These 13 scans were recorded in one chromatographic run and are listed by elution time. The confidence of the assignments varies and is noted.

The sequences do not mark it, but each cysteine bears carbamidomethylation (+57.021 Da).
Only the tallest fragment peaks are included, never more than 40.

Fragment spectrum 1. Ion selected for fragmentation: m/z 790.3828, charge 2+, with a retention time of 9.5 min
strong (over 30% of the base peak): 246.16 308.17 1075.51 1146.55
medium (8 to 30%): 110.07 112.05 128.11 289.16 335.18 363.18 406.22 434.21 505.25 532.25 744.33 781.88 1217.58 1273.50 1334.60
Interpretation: M[Oxidation]TDLQAALGASQMAR, probability 40% / PAGHAASQAGGTAAADAR, probability 20% / MTDLQAALGASQM[Oxidation]AR, probability 5% / another sequence or form, probability 35%
Fragment assignments (first sequence):
246.16 → y_2
505.25 → y_4
1075.51 → b_11
1334.60 → b_13
781.88 → prec-NH3²⁺

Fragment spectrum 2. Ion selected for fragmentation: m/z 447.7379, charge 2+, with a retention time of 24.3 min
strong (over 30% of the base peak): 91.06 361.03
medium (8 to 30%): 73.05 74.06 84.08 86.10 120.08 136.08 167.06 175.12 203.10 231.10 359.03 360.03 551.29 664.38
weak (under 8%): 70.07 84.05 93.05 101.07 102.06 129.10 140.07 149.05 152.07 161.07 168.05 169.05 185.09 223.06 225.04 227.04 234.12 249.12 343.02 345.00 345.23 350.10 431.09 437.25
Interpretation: TEINYVR, probability 99%
Modified residues: none; Monoisotopic mass: 893.4607 Da; Bonds covered: 4 of 6; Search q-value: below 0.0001; Source protein: Uncharacterized protein (Pden_4302, A1BA22)
Fragment assignments:
175.12 → y_1
437.25 → y_3
551.29 → y_4
664.38 → y_5
231.10 → b_2
74.06 → a_1
203.10 → a_2
84.05 → immonium E-H2O
86.10 → immonium L/I
102.06 → immonium E
136.08 → immonium Y

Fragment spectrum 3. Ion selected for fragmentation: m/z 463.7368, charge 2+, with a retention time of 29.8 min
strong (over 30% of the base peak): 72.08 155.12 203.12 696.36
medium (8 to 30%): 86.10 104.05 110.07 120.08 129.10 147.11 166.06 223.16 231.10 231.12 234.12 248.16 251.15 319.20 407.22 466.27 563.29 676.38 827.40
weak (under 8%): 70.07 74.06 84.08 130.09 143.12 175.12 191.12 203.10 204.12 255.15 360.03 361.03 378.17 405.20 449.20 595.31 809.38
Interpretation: VMTEFATK, probability 99%
Modified residues: none; Monoisotopic mass: 925.4579 Da; Bonds covered: 7 of 7; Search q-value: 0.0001; Source protein: Small ribosomal subunit protein uS15 (rpsO, A1B5Q0)
Fragment assignments:
147.11 → y_1
248.16 → y_2
319.20 → y_3
466.27 → y_4
595.31 → y_5
696.36 → y_6
827.40 → y_7
231.12 → b_2
129.10 → y_1-H2O
130.09 → y_1-NH3
809.38 → y_7-H2O
405.20 → y_7-H2O²⁺
203.12 → a_2
203.10 → internal TE-CO
231.10 → internal TE
378.17 → internal TEF
449.20 → internal TEFA
72.08 → immonium V
74.06 → immonium T
84.08 → immonium K-NH3
104.05 → immonium M
120.08 → immonium F

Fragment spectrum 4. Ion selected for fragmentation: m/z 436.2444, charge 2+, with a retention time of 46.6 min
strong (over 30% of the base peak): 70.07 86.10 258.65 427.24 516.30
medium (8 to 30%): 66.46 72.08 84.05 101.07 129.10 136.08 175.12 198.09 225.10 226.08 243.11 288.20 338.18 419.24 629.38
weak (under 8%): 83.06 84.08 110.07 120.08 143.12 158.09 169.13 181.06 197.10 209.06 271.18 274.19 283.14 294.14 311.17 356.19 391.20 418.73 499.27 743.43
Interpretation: QNLPMLR, probability 99%
Modified residues: none; Monoisotopic mass: 870.4746 Da; Bonds covered: 6 of 6; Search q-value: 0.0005; Source protein: Transketolase (Pden_1275, A1B1I6)
Fragment assignments:
175.12 → y_1
288.20 → y_2
419.24 → y_3
516.30 → y_4
258.65 → y_4²⁺
629.38 → y_5
743.43 → y_6
243.11 → b_2
356.19 → b_3
158.09 → y_1-NH3
271.18 → y_2-NH3
499.27 → y_4-NH3
225.10 → b_2-H2O
226.08 → b_2-NH3
338.18 → b_3-H2O
101.07 → a_1
427.24 → prec-H2O²⁺
70.07 → immonium P
84.05 → immonium Q-NH3
86.10 → immonium L/I

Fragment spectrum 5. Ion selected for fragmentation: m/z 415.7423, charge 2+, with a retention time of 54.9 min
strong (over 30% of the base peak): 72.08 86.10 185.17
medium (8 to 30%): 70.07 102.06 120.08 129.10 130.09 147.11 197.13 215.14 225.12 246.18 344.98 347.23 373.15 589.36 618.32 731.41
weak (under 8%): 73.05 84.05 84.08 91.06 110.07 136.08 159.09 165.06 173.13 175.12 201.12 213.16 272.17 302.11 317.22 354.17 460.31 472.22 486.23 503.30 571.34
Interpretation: VLDWAVK, probability 99%
Modified residues: none; Monoisotopic mass: 829.4698 Da; Bonds covered: 6 of 6; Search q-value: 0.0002; Source protein: Uncharacterized protein (Pden_0974, A1B0P1)
Fragment assignments:
147.11 → y_1
246.18 → y_2
317.22 → y_3
503.30 → y_4
618.32 → y_5
731.41 → y_6
213.16 → b_2
129.10 → y_1-H2O
130.09 → y_1-NH3
185.17 → a_2
302.11 → internal DW
373.15 → internal DWA
472.22 → internal DWAV
486.23 → internal LDWA
72.08 → immonium V
84.08 → immonium K-NH3
86.10 → immonium L/I
159.09 → immonium W

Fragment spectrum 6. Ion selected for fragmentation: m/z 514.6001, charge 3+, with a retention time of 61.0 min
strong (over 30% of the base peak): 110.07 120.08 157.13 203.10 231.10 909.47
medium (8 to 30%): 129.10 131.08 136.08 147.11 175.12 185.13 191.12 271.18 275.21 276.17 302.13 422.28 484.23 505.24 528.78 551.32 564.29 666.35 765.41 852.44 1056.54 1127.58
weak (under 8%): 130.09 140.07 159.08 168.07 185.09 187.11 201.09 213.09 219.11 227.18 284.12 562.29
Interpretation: ALTEAFGSVDEFKK, probability 99%
Modified residues: none; Monoisotopic mass: 1540.7773 Da; Bonds covered: 11 of 13; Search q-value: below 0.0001; Source protein: Superoxide dismutase (Pden_0518, A1AZD6)
Fragment assignments:
147.11 → y_1
275.21 → y_2
422.28 → y_3
551.32 → y_4
666.35 → y_5
765.41 → y_6
852.44 → y_7
909.47 → y_8
1056.54 → y_9
528.78 → y_9²⁺
1127.58 → y_10
564.29 → y_10²⁺
185.13 → b_2
129.10 → y_1-H2O
130.09 → y_1-NH3
157.13 → a_2
187.11 → internal SV
191.12 → internal AF-CO
201.09 → internal EA
203.10 → internal TE-CO
213.09 → internal TE-H2O
219.11 → internal AF
231.10 → internal TE
276.17 → internal FK
284.12 → internal TEA-H2O
302.13 → internal TEA
120.08 → immonium F

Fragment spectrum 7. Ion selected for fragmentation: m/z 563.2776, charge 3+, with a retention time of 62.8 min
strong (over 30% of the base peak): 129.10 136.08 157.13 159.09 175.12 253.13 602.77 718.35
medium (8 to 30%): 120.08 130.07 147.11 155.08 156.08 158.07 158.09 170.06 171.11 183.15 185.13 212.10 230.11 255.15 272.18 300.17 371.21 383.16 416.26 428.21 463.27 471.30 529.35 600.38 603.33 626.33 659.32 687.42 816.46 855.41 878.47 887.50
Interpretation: ALWLAYDHDGNAVSR, probability 99%
Modified residues: none; Monoisotopic mass: 1686.8114 Da; Bonds covered: 7 of 14; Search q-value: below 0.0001; Source protein: Threonine synthase (Pden_4315, A1BA35)
Fragment assignments:
175.12 → y_1
603.33 → y_6
718.35 → y_7
855.41 → y_8
428.21 → y_8²⁺
602.77 → y_11²⁺
659.32 → y_12²⁺
185.13 → b_2
371.21 → b_3
158.09 → y_1-NH3
157.13 → a_2
171.11 → internal AV
272.18 → internal LW-CO
300.17 → internal LW
136.08 → immonium Y
159.09 → immonium W

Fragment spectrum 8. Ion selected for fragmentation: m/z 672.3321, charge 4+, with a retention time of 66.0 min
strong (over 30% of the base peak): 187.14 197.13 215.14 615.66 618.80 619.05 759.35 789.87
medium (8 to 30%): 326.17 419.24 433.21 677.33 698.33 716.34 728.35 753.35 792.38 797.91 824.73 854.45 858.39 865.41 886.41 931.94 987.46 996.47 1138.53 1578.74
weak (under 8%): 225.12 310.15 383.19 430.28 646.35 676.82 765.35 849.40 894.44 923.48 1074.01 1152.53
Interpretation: TLPVEGVQFHPESIASEHGHDMIR, probability 99%
Modified residues: none; Monoisotopic mass: 2685.2969 Da; Bonds covered: 11 of 23; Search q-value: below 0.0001; Source protein: Anthranilate synthase, component II (Pden_2136, A1B3Y4)
Fragment assignments:
419.24 → y_3
728.35 → y_6
865.41 → y_7
433.21 → y_7²⁺
1152.53 → y_10
676.82 → y_12²⁺
1578.74 → y_14
789.87 → y_14²⁺
931.94 → y_16²⁺
1074.01 → y_19²⁺
716.34 → y_19³⁺
1138.53 → y_20²⁺
759.35 → y_20³⁺
792.38 → y_21³⁺
824.73 → y_22³⁺
618.80 → y_22⁴⁺
215.14 → b_2
849.40 → y_15-H2O²⁺
987.46 → y_17-NH3²⁺
197.13 → b_2-H2O
187.14 → a_2
326.17 → internal PVE
383.19 → internal PVEG
619.05 → y_22⁴⁺ M+1

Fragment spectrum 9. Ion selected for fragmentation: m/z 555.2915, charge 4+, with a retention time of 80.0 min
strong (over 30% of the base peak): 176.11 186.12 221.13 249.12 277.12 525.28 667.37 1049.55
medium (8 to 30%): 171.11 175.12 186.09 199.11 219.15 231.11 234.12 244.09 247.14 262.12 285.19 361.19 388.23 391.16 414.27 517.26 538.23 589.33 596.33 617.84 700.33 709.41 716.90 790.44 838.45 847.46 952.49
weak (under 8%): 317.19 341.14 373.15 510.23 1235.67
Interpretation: FTFENFVVGKPNELAHAAAR, probability 99%
Modified residues: none; Monoisotopic mass: 2217.1331 Da; Bonds covered: 15 of 19; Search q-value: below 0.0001; Source protein: Chromosomal replication initiator protein DnaA (dnaA, A1B5X3)
Fragment assignments:
175.12 → y_1
317.19 → y_3
388.23 → y_4
596.33 → y_6
709.41 → y_7
838.45 → y_8
952.49 → y_9
1049.55 → y_10
589.33 → y_11²⁺
617.84 → y_12²⁺
667.37 → y_13²⁺
716.90 → y_14²⁺
790.44 → y_15²⁺
847.46 → y_16²⁺
249.12 → b_2
231.11 → b_2-H2O
221.13 → a_2
186.12 → internal GK
219.15 → internal FV-CO
234.12 → internal NF-CO
244.09 → internal EN
247.14 → internal FV
262.12 → internal NF
277.12 → internal FE
285.19 → internal VGK
341.14 → internal PNE
361.19 → internal NFV
373.15 → internal FEN-H2O
391.16 → internal FEN

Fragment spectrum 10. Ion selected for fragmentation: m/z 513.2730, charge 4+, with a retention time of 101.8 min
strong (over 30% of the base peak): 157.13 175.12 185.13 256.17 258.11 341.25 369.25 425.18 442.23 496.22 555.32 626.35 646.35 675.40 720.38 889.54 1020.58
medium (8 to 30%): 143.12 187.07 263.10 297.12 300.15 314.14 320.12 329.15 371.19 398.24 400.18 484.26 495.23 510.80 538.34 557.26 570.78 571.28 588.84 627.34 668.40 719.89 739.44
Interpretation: QGGAQAVFDGVMTLHHLLR, probability 99%
Modified residues: none; Monoisotopic mass: 2049.0578 Da; Bonds covered: 9 of 18; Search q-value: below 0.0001; Source protein: 3-hydroxyacyl-CoA dehydrogenase (Pden_2871, A1B611)
Fragment assignments:
175.12 → y_1
538.34 → y_4
675.40 → y_5
889.54 → y_7
1020.58 → y_8
510.80 → y_8²⁺
588.84 → y_10²⁺
646.35 → y_11²⁺
719.89 → y_12²⁺
314.14 → b_4
297.12 → b_4-NH3
425.18 → b_5-NH3
495.23 → b_6-H2O
496.22 → b_6-NH3
320.12 → internal FDG
720.38 → y_12²⁺ M+1

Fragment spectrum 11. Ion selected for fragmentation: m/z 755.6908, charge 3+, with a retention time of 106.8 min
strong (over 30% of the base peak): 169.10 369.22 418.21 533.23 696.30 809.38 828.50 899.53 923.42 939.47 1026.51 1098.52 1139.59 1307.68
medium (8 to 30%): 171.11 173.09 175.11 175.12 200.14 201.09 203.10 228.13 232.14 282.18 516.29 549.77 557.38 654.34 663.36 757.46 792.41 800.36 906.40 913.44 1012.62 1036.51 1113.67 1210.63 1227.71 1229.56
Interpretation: AELDYHALNAMLNLYDGEGR, probability 99%
Modified residues: none; Monoisotopic mass: 2264.0532 Da; Bonds covered: 12 of 19; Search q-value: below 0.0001; Source protein: Ribonucleoside-diphosphate reductase (Pden_4377, A1BA97)
Fragment assignments:
175.12 → y_1
232.14 → y_2
418.21 → y_4
533.23 → y_5
696.30 → y_6
809.38 → y_7
923.42 → y_8
1036.51 → y_9
201.09 → b_2
800.36 → b_7
913.44 → b_8
1098.52 → b_10
549.77 → b_10²⁺
1229.56 → b_11
906.40 → y_8-NH3
173.09 → a_2
200.14 → internal LN-CO
228.13 → internal LN
Probably co-isolated: TTPAISFEFFPPR [z=2] - b_2 203.10, y_3 369.22, y_4 516.29, y_5 663.36, y_6 792.41, y_7 939.47, y_8 1026.51, y_9 1139.59, y_10 1210.63, y_11 1307.68

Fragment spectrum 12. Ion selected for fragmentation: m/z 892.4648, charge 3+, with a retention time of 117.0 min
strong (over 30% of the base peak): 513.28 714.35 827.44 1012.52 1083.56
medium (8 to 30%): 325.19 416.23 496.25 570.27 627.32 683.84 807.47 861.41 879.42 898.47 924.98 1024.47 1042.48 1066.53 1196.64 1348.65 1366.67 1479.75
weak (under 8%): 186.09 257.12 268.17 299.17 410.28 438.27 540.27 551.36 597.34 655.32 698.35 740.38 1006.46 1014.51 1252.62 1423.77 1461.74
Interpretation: IGTGGTAGTYYPIGGLIANAISNPPGSR, probability 90%
Modified residues: none; Monoisotopic mass: 2674.3715 Da; Bonds covered: 13 of 27; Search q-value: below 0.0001; Source protein: TRAP transporter solute receptor, TAXI family (Pden_0664, A1AZT2)
Fragment assignments:
416.23 → y_4
513.28 → y_5
627.32 → y_6
714.35 → y_7
827.44 → y_8
898.47 → y_9
1012.52 → y_10
1083.56 → y_11
1196.64 → y_12
1423.77 → y_15
879.42 → b_10
1042.48 → b_11
1252.62 → b_13
1366.67 → b_15
1479.75 → b_16
496.25 → y_5-NH3
1066.53 → y_11-NH3
540.27 → b_7-H2O
698.35 → b_9-H2O
861.41 → b_10-H2O
1024.47 → b_11-H2O
1348.65 → b_15-H2O
1461.74 → b_16-H2O
186.09 → internal AN
268.17 → internal PIG
299.17 → internal IAN
325.19 → internal PIGG
438.27 → internal PIGGL
551.36 → internal PIGGLI

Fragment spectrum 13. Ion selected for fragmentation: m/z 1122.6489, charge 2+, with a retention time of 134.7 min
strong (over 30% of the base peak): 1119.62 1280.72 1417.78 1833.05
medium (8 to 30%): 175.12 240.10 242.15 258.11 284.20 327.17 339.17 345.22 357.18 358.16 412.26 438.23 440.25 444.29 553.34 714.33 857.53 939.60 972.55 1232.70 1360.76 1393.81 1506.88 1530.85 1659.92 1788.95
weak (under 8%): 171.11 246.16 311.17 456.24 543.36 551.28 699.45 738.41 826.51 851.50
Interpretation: GLIQPGTAIIPEDLPVTQLLR, probability 90%
Modified residues: none; Monoisotopic mass: 2243.2889 Da; Bonds covered: 9 of 20; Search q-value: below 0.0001; Source protein: UDP-N-acetylmuramoyl-tripeptide--D-alanyl-D-alanine ligase (murF, A1AZK5)
Fragment assignments:
175.12 → y_1
826.51 → y_7
939.60 → y_8
1280.72 → y_11
1393.81 → y_12
1506.88 → y_13
1833.05 → y_17
171.11 → b_2
284.20 → b_3
412.26 → b_4
851.50 → b_9
972.55 → y_18-NH3²⁺
242.15 → internal IQ
327.17 → internal PGTA
358.16 → internal EDL
440.25 → internal PGTAI
553.34 → internal PGTAII
Probably co-isolated: EQVVEELGQIFDASGVVVVAR [z=2] - y_2 246.16, b_2 258.11, y_3 345.22, b_3 357.18, y_4 444.29, b_4 456.24, y_5 543.36, y_7 699.45, b_6 714.33, y_9 857.53, y_11 1119.62, y_12 1232.70, y_13 1360.76, y_14 1417.78, y_17 1788.95

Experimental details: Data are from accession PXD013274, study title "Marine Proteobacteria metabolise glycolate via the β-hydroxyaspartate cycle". Biological source: Paracoccus denitrificans PD1222. Mid-exponential cells in minimal medium with succinate or glycolate; SDS lysis with heat and sonication, TCEP reduction, iodoacetamide alkylation, SP3 cleanup, trypsin digestion, C18 desalting; LC-MS/MS on Q Exactive. Cleavage enzyme: trypsin. These spectra were measured on Q Exactive.